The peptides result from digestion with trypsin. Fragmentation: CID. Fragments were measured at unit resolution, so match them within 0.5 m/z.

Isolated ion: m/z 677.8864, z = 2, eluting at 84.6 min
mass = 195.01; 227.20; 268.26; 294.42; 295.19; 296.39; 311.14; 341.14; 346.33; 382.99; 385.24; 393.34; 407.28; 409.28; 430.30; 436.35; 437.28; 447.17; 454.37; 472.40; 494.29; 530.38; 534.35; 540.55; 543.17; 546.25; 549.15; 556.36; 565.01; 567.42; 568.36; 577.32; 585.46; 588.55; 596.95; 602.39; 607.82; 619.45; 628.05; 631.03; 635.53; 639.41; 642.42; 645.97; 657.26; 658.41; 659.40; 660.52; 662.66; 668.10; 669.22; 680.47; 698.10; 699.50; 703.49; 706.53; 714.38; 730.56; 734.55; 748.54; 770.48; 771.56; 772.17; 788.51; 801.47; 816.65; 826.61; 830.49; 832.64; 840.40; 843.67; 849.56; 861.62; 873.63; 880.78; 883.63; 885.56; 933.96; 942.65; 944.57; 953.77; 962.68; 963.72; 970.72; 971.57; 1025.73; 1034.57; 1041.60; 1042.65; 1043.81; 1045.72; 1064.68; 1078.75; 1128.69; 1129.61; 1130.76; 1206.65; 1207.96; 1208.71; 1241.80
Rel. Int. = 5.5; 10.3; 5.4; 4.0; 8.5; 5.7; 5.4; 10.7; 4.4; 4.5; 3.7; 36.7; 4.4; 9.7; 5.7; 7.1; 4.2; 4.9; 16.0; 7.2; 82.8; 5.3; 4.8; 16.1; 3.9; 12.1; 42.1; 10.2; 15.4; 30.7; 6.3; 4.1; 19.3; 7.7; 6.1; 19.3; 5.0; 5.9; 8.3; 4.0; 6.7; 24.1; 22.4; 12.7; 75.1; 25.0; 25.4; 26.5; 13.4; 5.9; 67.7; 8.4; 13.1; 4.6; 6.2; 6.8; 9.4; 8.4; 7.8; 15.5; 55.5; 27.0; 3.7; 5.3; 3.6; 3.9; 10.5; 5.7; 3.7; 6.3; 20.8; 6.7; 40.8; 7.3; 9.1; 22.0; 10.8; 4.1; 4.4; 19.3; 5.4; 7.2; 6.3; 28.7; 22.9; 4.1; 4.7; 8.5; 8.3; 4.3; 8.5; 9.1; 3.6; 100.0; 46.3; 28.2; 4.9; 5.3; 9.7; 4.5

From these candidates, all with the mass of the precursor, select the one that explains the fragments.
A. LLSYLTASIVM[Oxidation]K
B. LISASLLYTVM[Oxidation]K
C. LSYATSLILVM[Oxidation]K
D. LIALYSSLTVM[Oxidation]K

It is B, LISASLLYTVM[Oxidation]K. The b and y ions that match come to 11 for A, 19 for B, 7 for C and 14 for D.

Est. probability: 99%
Peaks accounted for: y3 = 393.34; y4 = 494.29; y5 = 657.26; y6 = 770.48; y7 = 883.63; y8 = 970.72; y9 = 1041.60; y10 = 1128.69; y10^2 = 565.01; y11 = 1241.80; b2 = 227.20; b4 = 385.24; b5 = 472.40; b6 = 585.46; b8 = 861.62; b9 = 962.68; b11 = 1208.71; y5-18 = 639.41; b5-18 = 454.37; b6-18 = 567.42; b7-18 = 680.47; b8-18 = 843.67; b9-18 = 944.57; prec-18^2 = 669.22; b6-18 iso1 = 568.36; y5 iso1 = 658.41; y6 iso1 = 771.56; y10 iso1 = 1129.61